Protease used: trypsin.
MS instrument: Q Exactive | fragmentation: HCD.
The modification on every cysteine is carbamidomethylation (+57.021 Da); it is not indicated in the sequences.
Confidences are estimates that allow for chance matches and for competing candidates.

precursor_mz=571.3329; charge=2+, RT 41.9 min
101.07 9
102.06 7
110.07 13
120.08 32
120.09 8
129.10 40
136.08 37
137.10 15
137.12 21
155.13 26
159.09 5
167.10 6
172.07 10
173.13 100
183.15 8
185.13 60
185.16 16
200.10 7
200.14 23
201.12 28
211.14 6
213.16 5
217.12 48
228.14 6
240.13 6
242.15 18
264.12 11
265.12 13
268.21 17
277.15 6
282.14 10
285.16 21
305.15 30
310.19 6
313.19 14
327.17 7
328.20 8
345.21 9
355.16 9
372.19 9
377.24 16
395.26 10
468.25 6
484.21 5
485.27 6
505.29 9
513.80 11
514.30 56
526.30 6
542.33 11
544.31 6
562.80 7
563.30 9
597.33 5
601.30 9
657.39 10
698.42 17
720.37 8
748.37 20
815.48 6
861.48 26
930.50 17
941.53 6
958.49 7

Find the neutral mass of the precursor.
The neutral mass is 1140.651 Da, from (m/z − 1.00728) × 2.

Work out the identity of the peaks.
imm Q (101.07), y1-H2O (102.06), a2 (173.13), b2 (201.12), y2 (217.12), b3-H2O (240.13), internal-LGN (285.16), internal-LQA (313.19), internal-QAK (328.20), y3 (345.21), b4-NH3 (355.16), b4 (372.19), b5-NH3 (468.25), b5 (485.27), y5-H2O (526.30), y5 (544.31), y6 (657.39), y9 (941.53)

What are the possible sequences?
SLGNILQAKPT (prob. 99%)

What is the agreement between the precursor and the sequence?
With a calculated m/z of 571.3324, the error comes to +0.9 ppm.